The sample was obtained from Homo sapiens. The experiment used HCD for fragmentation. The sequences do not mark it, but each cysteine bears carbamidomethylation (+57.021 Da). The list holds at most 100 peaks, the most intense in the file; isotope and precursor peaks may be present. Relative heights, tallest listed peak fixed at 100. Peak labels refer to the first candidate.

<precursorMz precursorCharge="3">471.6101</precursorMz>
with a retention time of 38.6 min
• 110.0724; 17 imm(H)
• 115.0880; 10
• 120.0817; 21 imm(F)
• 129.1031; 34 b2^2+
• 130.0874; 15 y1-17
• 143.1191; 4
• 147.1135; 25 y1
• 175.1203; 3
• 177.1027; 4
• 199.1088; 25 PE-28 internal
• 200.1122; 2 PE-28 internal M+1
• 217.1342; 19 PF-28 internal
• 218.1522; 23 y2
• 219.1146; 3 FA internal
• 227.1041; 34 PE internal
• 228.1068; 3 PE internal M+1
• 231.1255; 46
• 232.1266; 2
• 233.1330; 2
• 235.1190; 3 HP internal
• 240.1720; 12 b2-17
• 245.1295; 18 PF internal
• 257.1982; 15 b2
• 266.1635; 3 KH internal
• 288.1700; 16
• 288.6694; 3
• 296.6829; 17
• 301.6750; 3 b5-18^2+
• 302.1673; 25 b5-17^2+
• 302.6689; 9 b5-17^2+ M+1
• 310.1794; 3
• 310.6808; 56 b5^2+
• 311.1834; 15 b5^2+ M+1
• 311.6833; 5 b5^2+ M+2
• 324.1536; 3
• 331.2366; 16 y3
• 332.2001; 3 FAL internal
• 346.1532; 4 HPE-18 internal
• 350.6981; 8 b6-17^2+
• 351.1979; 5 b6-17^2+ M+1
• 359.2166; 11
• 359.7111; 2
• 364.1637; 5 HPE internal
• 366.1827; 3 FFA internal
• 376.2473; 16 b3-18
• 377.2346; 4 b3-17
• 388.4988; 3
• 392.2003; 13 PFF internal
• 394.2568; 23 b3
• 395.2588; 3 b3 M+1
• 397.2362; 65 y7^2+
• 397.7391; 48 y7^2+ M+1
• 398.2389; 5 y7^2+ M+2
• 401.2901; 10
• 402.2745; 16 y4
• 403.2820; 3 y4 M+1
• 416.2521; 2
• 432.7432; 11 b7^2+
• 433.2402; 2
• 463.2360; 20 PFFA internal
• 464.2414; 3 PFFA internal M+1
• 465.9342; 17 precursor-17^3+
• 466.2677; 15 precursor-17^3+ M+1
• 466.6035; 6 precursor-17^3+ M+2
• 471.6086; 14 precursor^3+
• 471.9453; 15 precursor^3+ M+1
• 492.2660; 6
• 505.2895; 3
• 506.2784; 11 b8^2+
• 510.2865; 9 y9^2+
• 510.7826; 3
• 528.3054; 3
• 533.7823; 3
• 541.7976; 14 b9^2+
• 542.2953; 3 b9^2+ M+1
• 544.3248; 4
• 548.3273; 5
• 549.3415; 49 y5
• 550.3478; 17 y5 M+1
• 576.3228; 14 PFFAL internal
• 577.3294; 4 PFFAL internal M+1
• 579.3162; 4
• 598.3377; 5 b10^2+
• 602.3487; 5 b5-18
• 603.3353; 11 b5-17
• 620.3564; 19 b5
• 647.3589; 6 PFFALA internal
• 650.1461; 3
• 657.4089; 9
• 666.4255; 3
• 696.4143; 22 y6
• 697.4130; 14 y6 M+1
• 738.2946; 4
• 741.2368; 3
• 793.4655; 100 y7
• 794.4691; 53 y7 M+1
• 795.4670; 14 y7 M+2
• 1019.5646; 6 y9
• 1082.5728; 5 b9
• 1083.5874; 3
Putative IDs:
* KKHPEPFFALAK (0.99)
Chemical formula: C69H105N17O15 | Monoisotopic mass: 1411.7976 Da | Error: +7.7 ppm | Explained intensity: 85% | Protein match: NAD-dependent protein deacetylase sirtuin-2 (SIRT2, Q8IXJ6) | Protein positions: 125-136 | Taxon: Homo sapiens | Neutral mass: 1411.808 Da